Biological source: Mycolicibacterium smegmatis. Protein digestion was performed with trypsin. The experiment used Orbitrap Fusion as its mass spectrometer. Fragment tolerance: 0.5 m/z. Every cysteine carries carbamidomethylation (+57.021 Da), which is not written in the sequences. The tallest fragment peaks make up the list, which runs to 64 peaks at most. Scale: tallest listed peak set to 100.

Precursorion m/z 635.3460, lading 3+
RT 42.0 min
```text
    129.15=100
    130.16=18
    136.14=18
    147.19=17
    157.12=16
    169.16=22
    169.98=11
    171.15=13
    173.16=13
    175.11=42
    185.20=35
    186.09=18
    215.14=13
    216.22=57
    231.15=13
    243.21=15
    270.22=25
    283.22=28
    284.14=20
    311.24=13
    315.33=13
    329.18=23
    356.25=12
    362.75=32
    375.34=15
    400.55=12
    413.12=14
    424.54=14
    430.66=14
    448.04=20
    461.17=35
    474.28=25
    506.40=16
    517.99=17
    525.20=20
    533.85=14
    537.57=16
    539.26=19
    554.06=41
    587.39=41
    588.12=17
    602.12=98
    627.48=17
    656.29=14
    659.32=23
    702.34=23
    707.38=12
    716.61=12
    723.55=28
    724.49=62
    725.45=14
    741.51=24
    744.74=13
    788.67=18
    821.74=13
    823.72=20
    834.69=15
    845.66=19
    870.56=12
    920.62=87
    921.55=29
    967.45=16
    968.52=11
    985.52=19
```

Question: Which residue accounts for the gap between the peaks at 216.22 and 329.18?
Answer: The gap equals 112.96 and corresponds to leucine or isoleucine (L/I), which has a residue mass of 113.08.

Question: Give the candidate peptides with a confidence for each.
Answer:
* SKIEEDPANPVHLVTVR	0.99

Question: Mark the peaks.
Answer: 157.12 [y1-H2O], 175.11 [y1], 216.22 [b2], 311.24 [b3-H2O], 329.18 [b3], 362.75 [y6 2+], 375.34 [y3], 461.17 [y8 2+], 474.28 [y4], 517.99 [y9 2+], 587.39 [y5], 602.12 [y11 2+], 659.32 [b12 2+ or y12 2+], 702.34 [b6], 724.49 [y6], 725.45 [y6 M+1], 788.67 [y14 2+], 920.62 [y8], 921.55 [y8 M+1]

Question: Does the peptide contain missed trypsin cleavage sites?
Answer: The peptide has 1, after K2.

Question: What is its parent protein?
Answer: Sensory transduction protein RegX3 (regX3, Q9F868), residues 204 to 220.